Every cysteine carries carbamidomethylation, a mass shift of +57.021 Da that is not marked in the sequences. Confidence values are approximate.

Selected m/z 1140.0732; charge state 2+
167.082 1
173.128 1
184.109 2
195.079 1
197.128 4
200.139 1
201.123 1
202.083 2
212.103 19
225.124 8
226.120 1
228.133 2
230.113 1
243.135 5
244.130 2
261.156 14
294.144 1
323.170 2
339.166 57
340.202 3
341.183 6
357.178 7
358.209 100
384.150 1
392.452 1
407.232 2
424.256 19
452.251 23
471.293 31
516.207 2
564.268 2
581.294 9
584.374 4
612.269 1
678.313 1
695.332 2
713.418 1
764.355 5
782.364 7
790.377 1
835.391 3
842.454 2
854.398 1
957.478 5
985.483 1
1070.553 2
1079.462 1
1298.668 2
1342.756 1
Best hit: [Gln->pyro-Glu]-QLNLENSAQDLLDEEILPNK
Reliability: 99%
Elemental formula: C98H159N25O37
Monoisotopic mass: 2278.1329 Da
Mass error: -0.4 ppm
Bonds covered: 15 of 19
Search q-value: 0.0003
From protein: Low temperature viability protein (SMACR_04424, A0A8S8ZR02)
Location: 128-147
Taxon: Sordaria macrospora
Observed mass: 2278.132 Da
Order taken from the database: Q1-L2, A8-Q9, D10-L11, N19-K20
Ions assigned: 184.11 = int(PN-CO) | 197.13 = a2 | 200.14 = int(LN-CO) | 202.08 = int(NS) | 212.10 = int(PN) | 225.12 = b2 | 228.13 = int(LN) | 243.14 = int(LE) | 244.13 = y2-NH3 | 261.16 = y2 | 339.17 = b3 | 341.18 = y3-NH3 | 357.18 = int(NLE) | 358.21 = y3 | 424.26 = a4 | 452.25 = b4 | 471.29 = y4 | 564.27 = b5-NH3 | 581.29 = b5 | 584.37 = y5 | 678.31 = b6-NH3 | 695.33 = b6 | 713.42 = y6 | 764.36 = b7-H2O | 782.36 = b7 | 835.39 = b8-H2O | 842.45 = y7 | 957.48 = y8 | 1070.55 = y9 | 1079.46 = b10-NH3 | 1298.67 = y11

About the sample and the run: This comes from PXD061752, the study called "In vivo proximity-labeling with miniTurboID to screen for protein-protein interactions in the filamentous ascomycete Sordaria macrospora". Species sampled: Sordaria macrospora. The sample: material: mycelium, biotin affinity-enriched proteins; medium: Biomalt maize medium. The peptides come from proteins digested with trypsin. Analysis was carried out on Q Exactive HF. Note that fragments of known charge are reported as if singly charged.